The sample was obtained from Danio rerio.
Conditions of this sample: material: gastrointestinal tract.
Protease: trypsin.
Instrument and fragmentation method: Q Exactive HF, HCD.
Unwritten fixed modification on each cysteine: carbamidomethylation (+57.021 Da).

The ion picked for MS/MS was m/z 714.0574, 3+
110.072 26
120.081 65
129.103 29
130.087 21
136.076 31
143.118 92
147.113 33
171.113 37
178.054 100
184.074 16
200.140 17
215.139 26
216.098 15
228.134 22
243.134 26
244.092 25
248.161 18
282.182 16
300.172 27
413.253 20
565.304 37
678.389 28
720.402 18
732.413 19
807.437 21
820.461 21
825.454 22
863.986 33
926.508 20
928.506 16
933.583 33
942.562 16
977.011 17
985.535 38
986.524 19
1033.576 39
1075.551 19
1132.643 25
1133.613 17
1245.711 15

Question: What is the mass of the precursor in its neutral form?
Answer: Mass (neutral) 2139.150 Da, computed as (m/z − 1.00728) × 3.

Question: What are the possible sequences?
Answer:
1) GLNESGVTHLVTSIELLETK, secure, 99%

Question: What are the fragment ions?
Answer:
  147.11 y1
  248.16 y2
  732.41 y6
  1033.58 y9
  1132.64 y10
  1245.71 y11
  820.46 y15(2+)
  863.99 y16(2+)
  928.51 y17(2+)
  985.54 y18(2+)
  171.11 b2
  129.10 y1-H2O
  130.09 y1-NH3
  977.01 y18-NH3(2+)
  143.12 a2
  110.07 imm(H)

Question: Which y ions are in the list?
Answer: y1, y2, y6, y9, y10, y11, y15, y16, y17 and y18.

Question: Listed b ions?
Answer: b2.